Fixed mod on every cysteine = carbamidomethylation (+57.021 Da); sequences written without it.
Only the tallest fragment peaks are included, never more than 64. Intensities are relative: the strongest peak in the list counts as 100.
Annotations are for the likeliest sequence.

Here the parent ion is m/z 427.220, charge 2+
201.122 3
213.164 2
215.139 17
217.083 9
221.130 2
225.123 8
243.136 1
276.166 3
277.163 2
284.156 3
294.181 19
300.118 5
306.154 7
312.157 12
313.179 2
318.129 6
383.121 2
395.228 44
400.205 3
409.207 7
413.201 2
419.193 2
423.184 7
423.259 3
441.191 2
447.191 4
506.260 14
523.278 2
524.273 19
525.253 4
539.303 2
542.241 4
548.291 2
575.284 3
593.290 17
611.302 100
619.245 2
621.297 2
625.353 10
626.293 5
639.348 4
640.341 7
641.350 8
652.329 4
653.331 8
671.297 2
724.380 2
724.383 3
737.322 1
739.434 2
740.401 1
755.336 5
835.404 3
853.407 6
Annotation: y2 +FK (294.181), y3 +T (395.228), y4 +E (524.273), y5 +S (611.302), y5 2+ (306.154), y6 +L (724.383), b2 +EL (243.136), y4-H2O (506.260), y5-H2O (593.290), b2-H2O (225.123), b3-H2O (312.157), b4-H2O (441.191), b5-H2O (542.241), a2 (215.139), int. LS (201.122), int. SE (217.083), int. SET-H2O (300.118), int. SET (318.129)
Proposed sequence: ELSETFK
Probability: 99%
Modified residues: none
Monoisotopic mass: 852.4229 Da
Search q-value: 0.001
Stretches of unproven order: F6-K7

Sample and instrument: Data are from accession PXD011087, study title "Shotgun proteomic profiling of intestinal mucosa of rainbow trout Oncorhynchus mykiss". The sample material stems from Oncorhynchus mykiss. Recorded for this sample: material: posterior intestinal mucosa; treatment: Yersinia ruckeri biotype 2 (A7959-11) bath exposure; time: 3 days post exposure; extract: FASP tryptic digest. Enzyme used for proteolysis: trypsin. Instrument used: TripleTOF 5600.